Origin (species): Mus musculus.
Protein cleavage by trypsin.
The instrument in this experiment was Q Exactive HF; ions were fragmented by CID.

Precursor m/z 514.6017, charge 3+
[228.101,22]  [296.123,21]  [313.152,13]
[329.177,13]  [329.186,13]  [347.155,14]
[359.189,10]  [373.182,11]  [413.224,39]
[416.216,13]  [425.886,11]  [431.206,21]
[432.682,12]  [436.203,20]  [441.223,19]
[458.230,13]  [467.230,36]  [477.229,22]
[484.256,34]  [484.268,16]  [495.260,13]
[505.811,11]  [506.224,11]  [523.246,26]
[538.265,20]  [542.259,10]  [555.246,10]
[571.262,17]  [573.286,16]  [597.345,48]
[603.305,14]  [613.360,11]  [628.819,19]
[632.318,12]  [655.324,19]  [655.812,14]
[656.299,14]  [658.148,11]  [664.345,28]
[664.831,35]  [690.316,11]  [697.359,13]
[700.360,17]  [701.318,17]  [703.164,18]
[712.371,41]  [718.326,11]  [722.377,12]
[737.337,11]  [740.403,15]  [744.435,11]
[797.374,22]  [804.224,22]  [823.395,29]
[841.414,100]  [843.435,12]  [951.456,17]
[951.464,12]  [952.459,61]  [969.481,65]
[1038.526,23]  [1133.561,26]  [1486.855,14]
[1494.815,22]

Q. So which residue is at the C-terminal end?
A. R = arginine.

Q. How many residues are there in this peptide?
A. Length: 14 residues.

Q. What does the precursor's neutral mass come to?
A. (m/z − 1.00728) × 3 = 1540.783 Da.

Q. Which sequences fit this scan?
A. TLASSLQEDLAHTR
Match probability: 0.99

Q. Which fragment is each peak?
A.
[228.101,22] [?]  [296.123,21] [?]  [313.152,13] [?]
[329.177,13] [?]  [329.186,13] [?]  [347.155,14] [?]
[359.189,10] [?]  [373.182,11] [?]  [413.224,39] [y3]
[416.216,13] [int(SSLQ)]  [425.886,11] [?]  [431.206,21] [?]
[432.682,12] [?]  [436.203,20] [?]  [441.223,19] [?]
[458.230,13] [?]  [467.230,36] [y4-17]  [477.229,22] [?]
[484.256,34] [?]  [484.268,16] [y4]  [495.260,13] [?]
[505.811,11] [?]  [506.224,11] [?]  [523.246,26] [?]
[538.265,20] [?]  [542.259,10] [?]  [555.246,10] [?]
[571.262,17] [?]  [573.286,16] [?]  [597.345,48] [y5]
[603.305,14] [?]  [613.360,11] [?]  [628.819,19] [y11^2]
[632.318,12] [?]  [655.324,19] [y12-18^2]  [655.812,14] [y12-17^2]
[656.299,14] [?]  [658.148,11] [?]  [664.345,28] [y12^2]
[664.831,35] [?]  [690.316,11] [?]  [697.359,13] [?]
[700.360,17] [?]  [701.318,17] [?]  [703.164,18] [?]
[712.371,41] [y6]  [718.326,11] [?]  [722.377,12] [?]
[737.337,11] [?]  [740.403,15] [?]  [744.435,11] [?]
[797.374,22] [?]  [804.224,22] [?]  [823.395,29] [y7-18]
[841.414,100] [y7]  [843.435,12] [?]  [951.456,17] [?]
[951.464,12] [y8-18]  [952.459,61] [y8-17]  [969.481,65] [y8]
[1038.526,23] [?]  [1133.561,26] [?]  [1486.855,14] [?]
[1494.815,22] [?]

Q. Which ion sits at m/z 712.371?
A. mz=712.371; ion=y6; description=the last 6 residues (DLAHTR), charge 1+

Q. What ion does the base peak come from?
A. Ion y7 is the peak at m/z 841.414: the last 7 residues (EDLAHTR), charge 1+.

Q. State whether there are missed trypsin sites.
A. Zero missed sites.

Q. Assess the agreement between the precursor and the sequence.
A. Error -0.8 ppm vs. calculated m/z 514.6021.